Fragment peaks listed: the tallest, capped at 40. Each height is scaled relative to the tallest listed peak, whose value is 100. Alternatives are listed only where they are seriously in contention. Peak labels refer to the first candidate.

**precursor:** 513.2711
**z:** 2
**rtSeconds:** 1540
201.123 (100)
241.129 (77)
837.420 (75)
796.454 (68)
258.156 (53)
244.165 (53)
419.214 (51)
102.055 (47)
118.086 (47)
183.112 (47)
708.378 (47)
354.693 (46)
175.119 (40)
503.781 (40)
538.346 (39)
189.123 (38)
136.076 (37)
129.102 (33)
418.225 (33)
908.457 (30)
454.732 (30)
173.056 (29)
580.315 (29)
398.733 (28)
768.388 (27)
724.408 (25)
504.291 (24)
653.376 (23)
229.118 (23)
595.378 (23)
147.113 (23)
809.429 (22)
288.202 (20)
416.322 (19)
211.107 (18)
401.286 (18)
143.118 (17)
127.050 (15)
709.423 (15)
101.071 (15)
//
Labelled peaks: 118.086 y1, 189.123 y2, 768.388 y8, 258.156 b2, 580.315 b6, 708.378 b7, 354.693 b7++, 837.420 b8, 419.214 b8++, 908.457 b9, 454.732 b9++, 241.129 b2-NH3, 809.429 a8, 101.071 Imm-Q, 102.055 Imm-E
Putative IDs:
1. TRPGPAQEAV - 0.99
Mods: none
Calculated monoisotopic mass: 1024.5302 Da
Error: -2.4 ppm
Bond coverage: 5 of 9
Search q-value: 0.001
Termini: one end was not made by the enzyme

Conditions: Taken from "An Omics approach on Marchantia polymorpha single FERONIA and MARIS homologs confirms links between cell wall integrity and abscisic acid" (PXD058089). Derived from Marchantia polymorpha. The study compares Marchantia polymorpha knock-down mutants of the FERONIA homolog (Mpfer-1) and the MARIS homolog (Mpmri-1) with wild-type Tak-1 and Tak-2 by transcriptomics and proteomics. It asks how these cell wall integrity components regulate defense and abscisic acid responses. Recorded for this sample: run type: fraction series; material: thallus with rhizoids; pooled conditions: Tak-1, Tak-2, Mpfer-1, Mpmri-1; extract: strong cation exchange fractionation; fraction: SCX fraction 7. Digestion was done with trypsin. The mass spectrometer used was Q Exactive Plus, with HCD as the fragmentation method.